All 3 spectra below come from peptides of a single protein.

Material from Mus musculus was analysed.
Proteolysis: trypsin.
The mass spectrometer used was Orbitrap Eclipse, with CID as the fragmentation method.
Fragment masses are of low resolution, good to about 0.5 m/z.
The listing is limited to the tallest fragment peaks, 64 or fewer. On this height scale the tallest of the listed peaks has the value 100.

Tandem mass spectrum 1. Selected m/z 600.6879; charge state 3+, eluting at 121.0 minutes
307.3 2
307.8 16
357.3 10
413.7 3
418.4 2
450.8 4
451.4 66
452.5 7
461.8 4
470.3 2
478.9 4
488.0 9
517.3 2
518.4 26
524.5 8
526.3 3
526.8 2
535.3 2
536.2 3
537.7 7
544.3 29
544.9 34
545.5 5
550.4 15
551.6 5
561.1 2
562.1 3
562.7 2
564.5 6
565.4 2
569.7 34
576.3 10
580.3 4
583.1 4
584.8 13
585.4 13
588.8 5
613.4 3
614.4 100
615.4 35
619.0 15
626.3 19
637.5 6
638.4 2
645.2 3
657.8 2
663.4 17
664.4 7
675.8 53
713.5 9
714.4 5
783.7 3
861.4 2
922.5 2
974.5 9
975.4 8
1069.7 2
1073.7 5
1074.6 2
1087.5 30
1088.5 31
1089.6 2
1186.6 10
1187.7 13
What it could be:
- FSTDVLPTLLVYK(+304.21): high
Interpreted peaks:
307.3 2 n/a
307.8 16 y2^2
357.3 10 y3^2
413.7 3 n/a
418.4 2 n/a
450.8 4 n/a
451.4 66 y1
452.5 7 y1+i
461.8 4 n/a
470.3 2 y5^2
478.9 4 b9-H2O^2
488.0 9 b9^2
517.3 2 n/a
518.4 26 n/a
524.5 8 n/a
526.3 3 n/a
526.8 2 n/a
535.3 2 n/a
536.2 3 n/a
537.7 7 n/a
544.3 29 b10^2
544.9 34 n/a
545.5 5 n/a
550.4 15 b5
551.6 5 n/a
561.1 2 n/a
562.1 3 n/a
562.7 2 n/a
564.5 6 n/a
565.4 2 n/a
569.7 34 y7^2
576.3 10 n/a
580.3 4 n/a
583.1 4 n/a
584.8 13 n/a
585.4 13 n/a
588.8 5 n/a
613.4 3 n/a
614.4 100 y2
615.4 35 y2+i
619.0 15 n/a
626.3 19 y8^2
637.5 6 n/a
638.4 2 n/a
645.2 3 n/a
657.8 2 n/a
663.4 17 b6
664.4 7 b6+i
675.8 53 y9^2 or b12^2
713.5 9 y3
714.4 5 y3+i
783.7 3 y11^2
861.4 2 b8
922.5 2 n/a
974.5 9 b9
975.4 8 n/a
1069.7 2 b10-H2O
1073.7 5 n/a
1074.6 2 n/a
1087.5 30 b10
1088.5 31 n/a
1089.6 2 n/a
1186.6 10 b11
1187.7 13 n/a

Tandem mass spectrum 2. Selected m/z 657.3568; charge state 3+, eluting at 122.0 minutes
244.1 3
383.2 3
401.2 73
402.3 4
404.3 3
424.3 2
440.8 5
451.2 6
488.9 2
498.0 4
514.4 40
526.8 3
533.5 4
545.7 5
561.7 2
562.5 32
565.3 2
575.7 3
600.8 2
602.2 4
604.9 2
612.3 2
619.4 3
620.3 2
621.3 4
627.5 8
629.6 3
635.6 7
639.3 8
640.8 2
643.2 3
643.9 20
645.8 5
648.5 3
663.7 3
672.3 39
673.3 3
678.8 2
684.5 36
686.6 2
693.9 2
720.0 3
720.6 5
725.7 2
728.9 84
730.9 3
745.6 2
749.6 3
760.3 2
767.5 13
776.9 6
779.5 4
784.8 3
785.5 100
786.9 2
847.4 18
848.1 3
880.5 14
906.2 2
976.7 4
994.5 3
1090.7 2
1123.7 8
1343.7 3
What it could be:
- (+304.21)-VESFLNEYGLLPER: high
Interpreted peaks:
244.1 3 n/a
383.2 3 y3-H2O
401.2 73 y3
402.3 4 y3+i
404.3 3 b1
424.3 2 n/a
440.8 5 n/a
451.2 6 n/a
488.9 2 n/a
498.0 4 n/a
514.4 40 y4
526.8 3 n/a
533.5 4 b2
545.7 5 n/a
561.7 2 n/a
562.5 32 b7^2
565.3 2 n/a
575.7 3 n/a
600.8 2 n/a
602.2 4 n/a
604.9 2 n/a
612.3 2 n/a
619.4 3 n/a
620.3 2 n/a
621.3 4 n/a
627.5 8 y5
629.6 3 n/a
635.6 7 n/a
639.3 8 n/a
640.8 2 n/a
643.2 3 n/a
643.9 20 b8^2
645.8 5 n/a
648.5 3 n/a
663.7 3 n/a
672.3 39 b9^2
673.3 3 n/a
678.8 2 n/a
684.5 36 y6
686.6 2 n/a
693.9 2 n/a
720.0 3 n/a
720.6 5 n/a
725.7 2 n/a
728.9 84 b10^2
730.9 3 n/a
745.6 2 n/a
749.6 3 b4-H2O
760.3 2 n/a
767.5 13 b4
776.9 6 n/a
779.5 4 n/a
784.8 3 n/a
785.5 100 b11^2
786.9 2 n/a
847.4 18 y7
848.1 3 n/a
880.5 14 b5
906.2 2 n/a
976.7 4 n/a
994.5 3 b6
1090.7 2 y9
1123.7 8 b7
1343.7 3 b9

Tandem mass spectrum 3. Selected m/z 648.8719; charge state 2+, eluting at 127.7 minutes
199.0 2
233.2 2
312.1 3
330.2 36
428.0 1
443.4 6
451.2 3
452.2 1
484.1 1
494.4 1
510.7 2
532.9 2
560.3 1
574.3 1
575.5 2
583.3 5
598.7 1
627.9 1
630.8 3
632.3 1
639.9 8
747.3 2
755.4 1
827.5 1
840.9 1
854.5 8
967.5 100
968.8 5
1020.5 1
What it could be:
- (+304.21)-FSTDVLPTL: high
Interpreted peaks:
199.0 2 n/a
233.2 2 y2
312.1 3 y3-H2O
330.2 36 y3
428.0 1 n/a
443.4 6 y4
451.2 3 n/a
452.2 1 n/a
484.1 1 n/a
494.4 1 n/a
510.7 2 n/a
532.9 2 n/a
560.3 1 n/a
574.3 1 n/a
575.5 2 n/a
583.3 5 n/a
598.7 1 n/a
627.9 1 n/a
630.8 3 n/a
632.3 1 n/a
639.9 8 p-H2O^2
747.3 2 n/a
755.4 1 b4
827.5 1 n/a
840.9 1 n/a
854.5 8 b5
967.5 100 b6
968.8 5 n/a
1020.5 1 n/a

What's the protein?
Phosducin (Pdc, Q9QW08).

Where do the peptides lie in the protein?
FSTDVLPTL (179-187), FSTDVLPTLLVYK (179-191), VESFLNEYGLLPER (215-228).

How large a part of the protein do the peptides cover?
27 of 244 residues (11%).